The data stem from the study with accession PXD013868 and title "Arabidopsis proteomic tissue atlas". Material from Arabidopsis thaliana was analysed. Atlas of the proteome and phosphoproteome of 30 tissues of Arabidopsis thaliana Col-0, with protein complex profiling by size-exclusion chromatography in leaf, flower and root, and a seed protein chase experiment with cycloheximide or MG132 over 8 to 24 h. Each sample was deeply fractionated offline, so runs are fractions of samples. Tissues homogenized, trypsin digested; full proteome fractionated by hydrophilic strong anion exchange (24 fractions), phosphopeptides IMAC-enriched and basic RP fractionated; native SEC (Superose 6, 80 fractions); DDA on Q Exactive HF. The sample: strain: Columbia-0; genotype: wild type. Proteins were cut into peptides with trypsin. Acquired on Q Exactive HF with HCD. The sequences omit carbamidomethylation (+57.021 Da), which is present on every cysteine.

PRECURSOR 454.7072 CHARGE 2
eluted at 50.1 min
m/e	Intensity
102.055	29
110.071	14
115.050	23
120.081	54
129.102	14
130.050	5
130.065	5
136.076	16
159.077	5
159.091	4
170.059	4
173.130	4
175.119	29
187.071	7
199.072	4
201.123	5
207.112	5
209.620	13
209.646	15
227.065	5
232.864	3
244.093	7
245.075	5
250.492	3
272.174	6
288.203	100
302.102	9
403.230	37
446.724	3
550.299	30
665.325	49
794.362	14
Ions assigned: 175.119 = y1, 288.203 = y2, 403.230 = y3, 550.299 = y4, 665.325 = y5, 794.362 = y6, 115.050 = b2, 244.093 = b3, 159.077 = internal-GE-28, 187.071 = internal-GE, 227.065 = internal-ED-18, 245.075 = internal-ED, 102.055 = Imm-E, 120.081 = Imm-F
Likeliest peptide: GGEDFDIR 0.50; alternatively ENDFDLR 0.45
Measured neutral mass: 907.400 Da